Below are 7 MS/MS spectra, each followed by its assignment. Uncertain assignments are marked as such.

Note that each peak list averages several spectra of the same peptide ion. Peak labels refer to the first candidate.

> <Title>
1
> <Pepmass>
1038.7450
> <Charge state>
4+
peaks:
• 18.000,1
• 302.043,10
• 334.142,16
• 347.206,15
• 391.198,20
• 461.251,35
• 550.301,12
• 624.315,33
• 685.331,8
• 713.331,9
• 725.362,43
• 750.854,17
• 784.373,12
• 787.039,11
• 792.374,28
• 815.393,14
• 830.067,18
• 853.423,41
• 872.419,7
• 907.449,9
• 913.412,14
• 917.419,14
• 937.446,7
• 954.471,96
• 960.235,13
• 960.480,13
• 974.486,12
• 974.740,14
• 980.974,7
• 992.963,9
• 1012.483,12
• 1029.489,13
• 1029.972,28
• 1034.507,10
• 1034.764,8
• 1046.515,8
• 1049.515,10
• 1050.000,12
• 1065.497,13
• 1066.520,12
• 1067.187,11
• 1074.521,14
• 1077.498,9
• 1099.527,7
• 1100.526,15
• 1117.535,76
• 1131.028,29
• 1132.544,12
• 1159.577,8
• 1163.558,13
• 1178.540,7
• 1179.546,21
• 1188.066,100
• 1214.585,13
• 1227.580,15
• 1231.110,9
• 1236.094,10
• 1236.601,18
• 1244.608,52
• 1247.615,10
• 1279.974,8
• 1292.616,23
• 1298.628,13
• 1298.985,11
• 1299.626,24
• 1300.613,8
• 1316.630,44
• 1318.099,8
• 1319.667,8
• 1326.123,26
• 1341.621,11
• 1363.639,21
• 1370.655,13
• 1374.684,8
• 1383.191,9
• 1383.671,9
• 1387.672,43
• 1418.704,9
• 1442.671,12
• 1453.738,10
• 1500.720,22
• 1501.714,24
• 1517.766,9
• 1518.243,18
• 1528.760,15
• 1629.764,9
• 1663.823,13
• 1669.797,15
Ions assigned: 347.206: y3+, 391.198: b3+, 461.251: y4+, 624.315: y5+, 685.331: y12-H2O++, 713.331: b13-NH3++, 725.362: y6+, 853.423: y7+, 937.446: y8-NH3+, 954.471: y8+, 980.974: b18++, 1012.483: b28+++, 1029.489: b19-H2O++, 1029.972: b19-NH3++, 1034.507: p-NH3++++, 1034.764: p-NH3++++ iso1, 1049.515: a10+, 1065.497: b20-NH3++, 1077.498: b10+, 1099.527: y9-H2O+, 1100.526: b30+++, 1117.535: y9+, 1131.028: b21++, 1178.540: b11+, 1179.546: b22-H2O++, 1227.580: y10-H2O+, 1236.094: b23-H2O++, 1236.601: b23-NH3++, 1298.628: y22++, 1299.626: y11-NH3+, 1300.613: y11-NH3+ iso1, 1316.630: y11+, 1318.099: b24-NH3++, 1341.621: b12+, 1370.655: y12-NH3+, 1374.684: b25-NH3++, 1383.191: b25++, 1383.671: b25++ iso1, 1387.672: y12+, 1418.704: b26++, 1442.671: b13+, 1500.720: y13+, 1501.714: y13+ iso1, 1518.243: b28++, 1629.764: y29-NH3++, 1663.823: y14+, 1669.797: b16+
Leading candidate: NYIGTGDRAETYTGGLKYDANN(deam)IYLAAQYTQTYNATR
Estimated probability: 75%
Other candidates: NYIGTGDRAETYTGGLKYDAN(deam)NIYLAAQYTQTYNATR - 25%
Same sequence; the site is what is uncertain.

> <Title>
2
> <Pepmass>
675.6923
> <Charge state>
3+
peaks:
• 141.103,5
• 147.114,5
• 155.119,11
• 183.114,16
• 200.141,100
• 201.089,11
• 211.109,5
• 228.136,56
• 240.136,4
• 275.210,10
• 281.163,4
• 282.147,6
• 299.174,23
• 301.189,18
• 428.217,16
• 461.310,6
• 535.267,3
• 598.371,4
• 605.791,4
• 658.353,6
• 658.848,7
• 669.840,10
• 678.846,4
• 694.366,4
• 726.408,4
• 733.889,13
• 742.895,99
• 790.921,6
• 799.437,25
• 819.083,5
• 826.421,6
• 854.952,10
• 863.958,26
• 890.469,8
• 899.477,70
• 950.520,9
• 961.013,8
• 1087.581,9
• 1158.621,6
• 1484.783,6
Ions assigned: 147.114: y1+, 200.141: a2+, 201.089: internal AE, 211.109: b2-NH3+, 228.136: b2+, 275.210: y2+, 281.163: b3-H2O+, 282.147: b3-NH3+, 299.174: b3+, 428.217: b4+, 461.310: y4+, 535.267: internal PASAAH, 598.371: y5+, 658.848: y12++, 694.366: y13++, 733.889: y14-H2O++, 742.895: y14++, 790.921: y15-NH3++, 799.437: y15++, 854.952: y16-H2O++, 863.958: y16++, 890.469: y17-H2O++, 899.477: y17++, 950.520: y8+, 1087.581: y9+, 1158.621: y10+, 1484.783: y14+
Leading candidate: NLAELPASAAHSHQHSVKK
Estimated probability: 99%
Residues the ladder does not order: N1-L2, S8-A9, S12-Q14, S16-V17

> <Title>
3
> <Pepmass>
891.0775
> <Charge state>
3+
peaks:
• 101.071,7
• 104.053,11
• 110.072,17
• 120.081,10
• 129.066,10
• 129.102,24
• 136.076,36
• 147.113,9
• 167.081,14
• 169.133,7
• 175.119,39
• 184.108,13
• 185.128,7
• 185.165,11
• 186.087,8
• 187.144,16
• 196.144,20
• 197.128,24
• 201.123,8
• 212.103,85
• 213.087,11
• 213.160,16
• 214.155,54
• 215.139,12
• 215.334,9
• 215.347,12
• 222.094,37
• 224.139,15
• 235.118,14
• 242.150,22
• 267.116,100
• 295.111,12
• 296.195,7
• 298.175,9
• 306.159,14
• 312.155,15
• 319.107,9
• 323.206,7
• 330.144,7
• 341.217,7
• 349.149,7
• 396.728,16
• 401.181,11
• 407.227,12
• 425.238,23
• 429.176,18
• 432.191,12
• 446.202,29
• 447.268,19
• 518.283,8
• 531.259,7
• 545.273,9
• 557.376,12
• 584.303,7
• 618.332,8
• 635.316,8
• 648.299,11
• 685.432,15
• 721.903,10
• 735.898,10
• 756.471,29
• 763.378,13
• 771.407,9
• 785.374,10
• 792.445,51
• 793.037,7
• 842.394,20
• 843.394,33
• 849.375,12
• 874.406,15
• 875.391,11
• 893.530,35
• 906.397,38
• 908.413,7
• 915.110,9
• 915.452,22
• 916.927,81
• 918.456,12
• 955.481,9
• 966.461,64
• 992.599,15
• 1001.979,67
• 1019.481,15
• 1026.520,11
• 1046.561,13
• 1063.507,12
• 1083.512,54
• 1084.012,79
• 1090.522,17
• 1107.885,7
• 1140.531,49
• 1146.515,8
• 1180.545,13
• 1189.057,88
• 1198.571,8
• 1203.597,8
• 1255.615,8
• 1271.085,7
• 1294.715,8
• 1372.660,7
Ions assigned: 101.071: imm(Q), 104.053: imm(M), 120.081: imm(F), 136.076: imm(Y), 175.119: y1+, 267.116: a2+, 295.111: b2+, 349.149: internal NYA, 396.728: y6++, 446.202: internal PNYA, 545.273: internal PNYAV, 635.316: y11++, 763.378: y13++, 792.445: y6+, 793.037: y20+++, 843.394: y14++, 908.413: y15-NH3++, 916.927: y15++, 966.461: y16++, 1001.979: y17++, 1083.512: y18++, 1084.012: y18++ iso1, 1140.531: y19++, 1180.545: y20-NH3++, 1189.057: y20++
Leading candidate: MYPNYAVFC(cam)QQTGFGDGQIYRR
Estimated probability: 99%
Residues the ladder does not order: M1-Y2, T12-D16, G17-R21

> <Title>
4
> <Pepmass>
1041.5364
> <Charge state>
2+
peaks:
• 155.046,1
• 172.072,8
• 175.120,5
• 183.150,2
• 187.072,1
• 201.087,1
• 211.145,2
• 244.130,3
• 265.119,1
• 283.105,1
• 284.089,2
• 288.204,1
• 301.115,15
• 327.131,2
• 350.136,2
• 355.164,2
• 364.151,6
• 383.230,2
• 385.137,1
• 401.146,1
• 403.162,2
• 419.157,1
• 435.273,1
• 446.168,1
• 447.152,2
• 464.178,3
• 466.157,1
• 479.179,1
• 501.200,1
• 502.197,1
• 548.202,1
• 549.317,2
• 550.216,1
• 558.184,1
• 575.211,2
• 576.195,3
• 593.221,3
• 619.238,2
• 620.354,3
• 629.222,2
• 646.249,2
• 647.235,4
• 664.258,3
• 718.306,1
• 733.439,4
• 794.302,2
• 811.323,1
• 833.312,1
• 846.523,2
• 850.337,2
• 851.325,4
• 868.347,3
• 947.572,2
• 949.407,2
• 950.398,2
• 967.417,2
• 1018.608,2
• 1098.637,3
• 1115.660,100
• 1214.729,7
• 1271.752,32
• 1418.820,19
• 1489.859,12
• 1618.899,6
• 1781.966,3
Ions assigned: 155.046: b2-NH3+, 172.072: b2+, 175.120: y1+, 187.072: internal GE, 201.087: internal EA, 283.105: b3-H2O+, 284.089: b3-NH3+, 288.204: y2+, 301.115: b3+, 350.136: internal GEY, 364.151: internal YEA, 383.230: internal PATI, 435.273: y3+, 446.168: b4-H2O+, 447.152: b4-NH3+, 464.178: b4+, 479.179: internal GEYE, 549.317: y4+, 575.211: b5-H2O+, 576.195: b5-NH3+, 593.221: b5+, 620.354: y5+, 646.249: b6-H2O+, 647.235: b6-NH3+, 664.258: b6+, 733.439: y6+, 794.302: b7-NH3+, 811.323: b7+, 846.523: y7+, 850.337: b8-H2O+, 851.325: b8-NH3+, 868.347: b8+, 947.572: y8+, 949.407: b9-H2O+, 950.398: b9-NH3+, 967.417: b9+, 1018.608: y9+, 1098.637: y10-NH3+, 1115.660: y10+, 1214.729: y11+, 1271.752: y12+, 1418.820: y13+, 1489.859: y14+, 1618.899: y15+, 1781.966: y16+
Leading candidate: NGEYEAFGVPATILANFLR
Estimated probability: 99%
From protein: Inducible ornithine decarboxylase (speF, P24169) | Residues: 507-525 | Organism: Escherichia coli | Residues the ladder does not order: N1-G2

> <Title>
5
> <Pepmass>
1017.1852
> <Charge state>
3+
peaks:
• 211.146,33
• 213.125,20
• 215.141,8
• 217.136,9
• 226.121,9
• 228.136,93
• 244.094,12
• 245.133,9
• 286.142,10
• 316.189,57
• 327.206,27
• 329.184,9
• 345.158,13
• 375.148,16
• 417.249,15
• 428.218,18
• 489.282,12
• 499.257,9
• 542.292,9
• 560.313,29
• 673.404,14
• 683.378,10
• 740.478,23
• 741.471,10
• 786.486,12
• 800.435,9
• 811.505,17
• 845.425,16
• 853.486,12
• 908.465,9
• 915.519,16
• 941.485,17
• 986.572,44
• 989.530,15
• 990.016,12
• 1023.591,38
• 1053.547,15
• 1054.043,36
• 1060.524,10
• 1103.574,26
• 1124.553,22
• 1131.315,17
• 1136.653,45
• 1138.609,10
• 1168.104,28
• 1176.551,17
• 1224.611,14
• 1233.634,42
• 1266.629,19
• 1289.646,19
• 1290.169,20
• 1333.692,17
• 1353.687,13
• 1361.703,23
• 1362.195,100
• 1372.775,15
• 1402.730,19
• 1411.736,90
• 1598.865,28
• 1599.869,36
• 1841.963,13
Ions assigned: 217.136: internal LM-CO, 226.121: internal QP, 228.136: b2+, 244.094: internal N(deam)Q, 245.133: internal LM, 286.142: internal EVG, 327.206: b3+, 489.282: y4+, 560.313: y5+, 673.404: y6+, 786.486: y7+, 908.465: y25+++, 915.519: y8+, 941.485: y26+++, 986.572: y9+, 990.016: y17++, 1053.547: b11-H2O+, 1054.043: y19++, 1103.574: y20++, 1168.104: y21++, 1224.611: y22-H2O++, 1233.634: y22++, 1290.169: y23++, 1333.692: y24++, 1353.687: y25-NH3++, 1362.195: y25++, 1372.775: y12+, 1402.730: y26-H2O++, 1411.736: y26++, 1598.865: y14+, 1599.869: y14+ iso1, 1841.963: y16+
Leading candidate: NIVGSLMEVGAHN(deam)QPESWIAELLAAKDR
Estimated probability: 99%
From protein: tRNA pseudouridine synthase A (truA, P07649) | Residues: 206-233 | Organism: Escherichia coli | Residues the ladder does not order: N1-I2, G10-A11, N13-Q14, P15-E16, S17-I19, A25-R28

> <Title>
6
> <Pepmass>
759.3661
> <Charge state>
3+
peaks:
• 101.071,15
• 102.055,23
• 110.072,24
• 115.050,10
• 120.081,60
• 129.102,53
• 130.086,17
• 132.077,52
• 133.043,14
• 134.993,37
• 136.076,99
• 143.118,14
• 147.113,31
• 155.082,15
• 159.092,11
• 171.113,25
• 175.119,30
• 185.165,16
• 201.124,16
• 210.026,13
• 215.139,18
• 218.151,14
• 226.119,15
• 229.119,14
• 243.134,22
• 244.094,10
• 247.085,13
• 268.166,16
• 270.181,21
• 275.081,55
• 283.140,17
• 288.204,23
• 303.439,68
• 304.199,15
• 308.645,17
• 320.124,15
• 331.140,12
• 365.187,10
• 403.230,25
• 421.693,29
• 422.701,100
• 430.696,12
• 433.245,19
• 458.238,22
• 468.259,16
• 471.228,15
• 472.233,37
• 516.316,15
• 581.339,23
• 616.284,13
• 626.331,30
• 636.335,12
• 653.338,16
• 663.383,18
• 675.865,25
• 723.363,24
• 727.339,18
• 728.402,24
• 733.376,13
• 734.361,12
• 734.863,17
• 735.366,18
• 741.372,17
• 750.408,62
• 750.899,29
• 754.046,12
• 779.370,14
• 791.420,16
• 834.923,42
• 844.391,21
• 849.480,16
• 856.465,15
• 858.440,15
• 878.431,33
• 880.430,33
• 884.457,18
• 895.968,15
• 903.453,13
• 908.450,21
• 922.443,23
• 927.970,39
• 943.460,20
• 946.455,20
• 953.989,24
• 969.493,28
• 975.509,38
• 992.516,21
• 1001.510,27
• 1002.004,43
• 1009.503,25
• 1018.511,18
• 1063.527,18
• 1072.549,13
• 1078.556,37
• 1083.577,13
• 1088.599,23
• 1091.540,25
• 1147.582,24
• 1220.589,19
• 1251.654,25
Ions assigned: 120.081: imm(F), 133.043: imm(C(cam)), 136.076: imm(Y), 175.119: y1+, 247.085: a2+, 275.081: b2+, 288.204: y2+, 653.338: y5+, 734.863: y13++, 735.366: y13++ iso1, 791.420: y14++, 834.923: y15++, 858.440: y8-CH4SO+, 884.457: y16++, 895.968: y17-CH4SO++, 922.443: y8+, 927.970: y17++, 992.516: y18-H2O++, 1001.510: y18++, 1002.004: y18++ iso1, 1147.582: y10+
Leading candidate: NC(cam)FSVSLYSAPKPGDM(ox)AFIR
Estimated probability: 99%
From protein: D-alanyl-D-alanine carboxypeptidase DacB (dacB, P24228) | Residues: 172-191 | Organism: Escherichia coli | Residues the ladder does not order: N1-C2, Y8-A10, P11-K12, P13-D15, M16-F18

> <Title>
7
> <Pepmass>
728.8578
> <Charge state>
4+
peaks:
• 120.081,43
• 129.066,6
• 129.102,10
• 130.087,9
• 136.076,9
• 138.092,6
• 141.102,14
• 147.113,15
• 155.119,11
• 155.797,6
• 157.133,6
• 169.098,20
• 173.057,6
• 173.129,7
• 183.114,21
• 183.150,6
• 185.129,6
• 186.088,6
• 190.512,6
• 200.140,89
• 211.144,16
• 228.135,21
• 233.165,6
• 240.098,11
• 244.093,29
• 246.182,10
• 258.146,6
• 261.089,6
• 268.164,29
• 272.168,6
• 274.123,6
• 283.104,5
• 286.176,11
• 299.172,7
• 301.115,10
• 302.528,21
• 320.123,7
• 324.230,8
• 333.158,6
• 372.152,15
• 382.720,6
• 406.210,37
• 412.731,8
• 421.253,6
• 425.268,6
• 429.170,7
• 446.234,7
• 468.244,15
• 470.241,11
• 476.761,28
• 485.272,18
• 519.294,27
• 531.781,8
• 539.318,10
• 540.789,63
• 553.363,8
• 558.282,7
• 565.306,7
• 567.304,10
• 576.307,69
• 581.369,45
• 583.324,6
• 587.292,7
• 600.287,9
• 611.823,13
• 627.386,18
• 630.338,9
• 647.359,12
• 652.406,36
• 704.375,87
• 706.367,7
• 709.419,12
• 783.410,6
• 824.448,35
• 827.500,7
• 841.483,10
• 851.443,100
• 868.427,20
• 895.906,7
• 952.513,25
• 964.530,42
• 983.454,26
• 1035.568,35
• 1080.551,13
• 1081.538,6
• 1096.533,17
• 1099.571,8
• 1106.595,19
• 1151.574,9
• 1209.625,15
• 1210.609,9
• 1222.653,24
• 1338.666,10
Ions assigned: 120.081: imm(F), 129.102: y1-H2O+, 130.087: y1-NH3+, 147.113: y1+, 200.140: a2+, 228.135: b2+, 258.146: y2-H2O+, 470.241: y4+, 565.306: y5-H2O+, 583.324: y5+, 868.427: y8+, 983.454: y9+, 1096.533: y10+, 1209.625: y11+, 1210.609: y11+ iso1, 1338.666: y12+
Leading candidate: NLPAVAELGTASGFDMELLDNGNLGHEK
Estimated probability: 90%
From protein: Multidrug resistance protein MdtF (mdtF, P37637) | Residues: 665-692 | Organism: Escherichia coli | Residues the ladder does not order: N1-L2, P3-M16, N21-N23, G25-E27

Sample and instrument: Organism of origin: Escherichia coli. Method used for fragmentation: HCD.